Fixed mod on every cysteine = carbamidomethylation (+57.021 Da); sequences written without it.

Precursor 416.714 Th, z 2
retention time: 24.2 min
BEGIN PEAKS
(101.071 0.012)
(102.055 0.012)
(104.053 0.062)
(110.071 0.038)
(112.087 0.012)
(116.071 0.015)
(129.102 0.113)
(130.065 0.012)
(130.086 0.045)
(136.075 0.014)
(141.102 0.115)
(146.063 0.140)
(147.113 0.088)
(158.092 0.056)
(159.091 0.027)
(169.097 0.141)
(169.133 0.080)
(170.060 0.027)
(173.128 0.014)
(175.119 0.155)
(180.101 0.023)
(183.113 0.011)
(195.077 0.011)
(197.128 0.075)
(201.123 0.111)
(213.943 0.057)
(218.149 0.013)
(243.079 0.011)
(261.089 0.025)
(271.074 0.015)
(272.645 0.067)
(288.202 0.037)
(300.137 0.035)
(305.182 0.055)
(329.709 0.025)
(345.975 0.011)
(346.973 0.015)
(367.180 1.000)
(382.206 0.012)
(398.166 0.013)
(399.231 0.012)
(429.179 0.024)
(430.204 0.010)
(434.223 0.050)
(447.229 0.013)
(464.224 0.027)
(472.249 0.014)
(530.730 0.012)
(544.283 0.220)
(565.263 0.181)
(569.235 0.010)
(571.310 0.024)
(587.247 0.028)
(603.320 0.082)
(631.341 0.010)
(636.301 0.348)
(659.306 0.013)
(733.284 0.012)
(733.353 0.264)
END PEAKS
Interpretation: VPAMESAK
Estimated probability: 99%
Modifications: none | Matched intensity: 69% | Bonds covered: 7 of 7
Peak identities:
- 367.180: y7++
- 636.301: y6
- 733.353: y7
- 565.263: y5
- 169.097: int. PA
- 141.102: int. PA-CO
- 129.102: y1-H2O
- 201.123: y2-NH3
- 147.113: y1
- 169.133: a2
- 197.128: b2
- 104.053: M immonium
- 305.182: y3
- 434.223: y4
- 130.086: y1-NH3
- 300.137: int. PAM
- 587.247: int. PAMESA
- 261.089: int. ME
- 429.179: int. PAME
- 218.149: y2
- 102.055: E immonium
- 243.079: int. ME-H2O

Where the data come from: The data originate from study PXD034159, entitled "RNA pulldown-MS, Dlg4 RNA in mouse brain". Sample origin: Mus musculus. Recorded for this sample: material: brain lysate; extract: RNA pulldown eluate (biotin elution). Proteolysis: trypsin. The mass spectrometer used for acquisition was Q Exactive HF.